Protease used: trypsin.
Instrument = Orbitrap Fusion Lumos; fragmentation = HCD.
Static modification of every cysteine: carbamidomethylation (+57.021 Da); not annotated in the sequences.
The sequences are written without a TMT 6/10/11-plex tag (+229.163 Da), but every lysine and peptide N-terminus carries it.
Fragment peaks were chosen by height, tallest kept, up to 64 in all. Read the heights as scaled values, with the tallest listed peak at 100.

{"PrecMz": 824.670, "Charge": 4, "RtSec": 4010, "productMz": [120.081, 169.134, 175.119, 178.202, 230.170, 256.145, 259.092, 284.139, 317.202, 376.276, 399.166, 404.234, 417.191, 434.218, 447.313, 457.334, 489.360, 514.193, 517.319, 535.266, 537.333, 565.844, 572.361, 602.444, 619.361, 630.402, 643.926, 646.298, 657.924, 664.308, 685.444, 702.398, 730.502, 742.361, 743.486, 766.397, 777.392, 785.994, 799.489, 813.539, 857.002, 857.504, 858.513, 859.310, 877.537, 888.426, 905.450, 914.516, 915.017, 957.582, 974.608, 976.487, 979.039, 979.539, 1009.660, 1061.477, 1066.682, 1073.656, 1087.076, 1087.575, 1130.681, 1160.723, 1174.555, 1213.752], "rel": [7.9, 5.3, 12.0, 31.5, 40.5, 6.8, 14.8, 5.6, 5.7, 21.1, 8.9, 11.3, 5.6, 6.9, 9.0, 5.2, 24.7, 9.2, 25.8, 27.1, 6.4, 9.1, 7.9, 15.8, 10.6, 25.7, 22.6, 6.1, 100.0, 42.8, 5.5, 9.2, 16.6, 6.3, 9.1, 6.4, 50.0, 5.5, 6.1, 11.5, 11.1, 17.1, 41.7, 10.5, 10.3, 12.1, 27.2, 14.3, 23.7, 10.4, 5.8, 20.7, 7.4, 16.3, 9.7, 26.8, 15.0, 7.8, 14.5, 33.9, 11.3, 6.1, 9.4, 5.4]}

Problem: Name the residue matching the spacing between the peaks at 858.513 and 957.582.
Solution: Peak-to-peak difference 99.069; matches valine (V), residue mass 99.068.

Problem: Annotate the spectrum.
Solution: [(175.119, "y1 +R"), (434.218, "y3 +CV"), (535.266, "y4 +T"), (664.308, "y5 +E"), (777.392, "y6 +L"), (905.450, "y7 +Q"), (976.487, "y8 +A"), (317.202, "b1 +S"), (404.234, "b2 +S"), (517.319, "b3 +I"), (630.402, "b4 +L"), (743.486, "b5 +L"), (858.513, "b6 +D"), (957.582, "b7 +V"), (657.924, "b8++ +K"), (799.489, "b10++ +PW"), (857.002, "b11++ +D"), (914.516, "b12++ +D"), (979.039, "b13++ +E"), (1087.076, "b15++ +TD"), (417.191, "y3-NH3"), (646.298, "y5-H2O"), (888.426, "y7-NH3"), (1174.555, "y10-CH4SO"), (256.145, "int(PW-CO)"), (284.139, "int(PW)"), (399.166, "int(PWD)"), (457.334, "int(VK)"), (514.193, "int(PWDD)"), (572.361, "int(DVK)"), (685.444, "int(LDVK)"), (230.170, "cleaved tag"), (857.504, "b11++ iso1"), (915.017, "b12++ iso1"), (979.539, "b13++ iso1"), (1087.575, "b15++ iso1")]

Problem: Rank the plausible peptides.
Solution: {"SSILLDVKPWDDETDM(+15.99)AQLETCVR": 0.99}

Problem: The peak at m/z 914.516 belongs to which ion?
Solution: That peak, m/z 914.516, is b12++: the first 12 residues (SSILLDVKPWDD), charge 2+.

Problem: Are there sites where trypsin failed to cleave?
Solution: No.

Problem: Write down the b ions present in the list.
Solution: b1, b2, b3, b4, b5, b6, b7, b8, b10, b11, b12, b13 and b15.

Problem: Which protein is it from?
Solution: Elongation factor 1-delta (Eef1d, P57776), residues 196 to 219.